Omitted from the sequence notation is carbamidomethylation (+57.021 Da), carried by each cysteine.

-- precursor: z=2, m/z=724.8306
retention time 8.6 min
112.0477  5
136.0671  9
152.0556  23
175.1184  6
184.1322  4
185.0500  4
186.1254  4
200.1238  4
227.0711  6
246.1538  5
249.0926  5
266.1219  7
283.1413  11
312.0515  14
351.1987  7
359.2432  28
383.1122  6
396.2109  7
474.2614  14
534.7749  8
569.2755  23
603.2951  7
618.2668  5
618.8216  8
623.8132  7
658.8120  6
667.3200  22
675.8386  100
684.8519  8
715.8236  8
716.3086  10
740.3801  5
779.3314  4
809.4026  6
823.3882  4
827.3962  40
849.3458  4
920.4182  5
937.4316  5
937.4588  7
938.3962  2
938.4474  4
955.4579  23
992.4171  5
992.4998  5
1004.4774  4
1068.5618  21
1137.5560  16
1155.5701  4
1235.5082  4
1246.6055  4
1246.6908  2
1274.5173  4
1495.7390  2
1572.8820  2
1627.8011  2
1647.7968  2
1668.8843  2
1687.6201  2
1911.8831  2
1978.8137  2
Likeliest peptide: NVS[+79.9663]LQSHEDLAR
ID confidence: 0.99
Modifications: phosphorylation on S3 | Mass error: +0.7 ppm | Explained intensity: 63% | Backbone bonds with an ion: 9 of 11 | Observed mass: 1447.647 Da
Annotated peaks:
112.0477  5 <?>
136.0671  9 <?>
152.0556  23 <?>
175.1184  6 <y1>
184.1322  4 <?>
185.0500  4 <?>
186.1254  4 <a2>
200.1238  4 <?>
227.0711  6 <?>
246.1538  5 <y2>
249.0926  5 <?>
266.1219  7 <?>
283.1413  11 <b3-98>
312.0515  14 <?>
351.1987  7 <?>
359.2432  28 <y3>
383.1122  6 <?>
396.2109  7 <?>
474.2614  14 <y4>
534.7749  8 <y9(2+)>
569.2755  23 <y10-98(2+)>
603.2951  7 <?>
618.2668  5 <y10(2+)>
618.8216  8 <y11-98(2+)>
623.8132  7 <?>
658.8120  6 <y11-18(2+)>
667.3200  22 <?>
675.8386  100 <precursor-98(2+)>
684.8519  8 <?>
715.8236  8 <precursor-18(2+)>
716.3086  10 <precursor-17(2+)>
740.3801  5 <y6>
779.3314  4 <?>
809.4026  6 <y7-18>
823.3882  4 <?>
827.3962  40 <y7>
849.3458  4 <?>
920.4182  5 <?>
937.4316  5 <?>
937.4588  7 <y8-18>
938.3962  2 <?>
938.4474  4 <y8-17>
955.4579  23 <y8>
992.4171  5 <?>
992.4998  5 <?>
1004.4774  4 <?>
1068.5618  21 <y9>
1137.5560  16 <y10-98>
1155.5701  4 <?>
1235.5082  4 <?>
1246.6055  4 <?>
1246.6908  2 <?>
1274.5173  4 <b11>
1495.7390  2 <?>
1572.8820  2 <?>
1627.8011  2 <?>
1647.7968  2 <?>
1668.8843  2 <?>
1687.6201  2 <?>
1911.8831  2 <?>
1978.8137  2 <?>

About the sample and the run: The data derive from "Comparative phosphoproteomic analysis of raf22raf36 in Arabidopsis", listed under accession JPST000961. Sample organism: Arabidopsis thaliana. The study examines how the Raf-like kinases Raf36 and Raf22, which act downstream of SnRK2 kinases, shape abscisic acid (ABA) signalling in Arabidopsis. Phosphoproteomes of wild-type and raf22raf36-1 double mutant plants were compared to find proteins phosphorylated downstream of these kinases. Protease for the digest: trypsin. Instrument: TripleTOF 5600.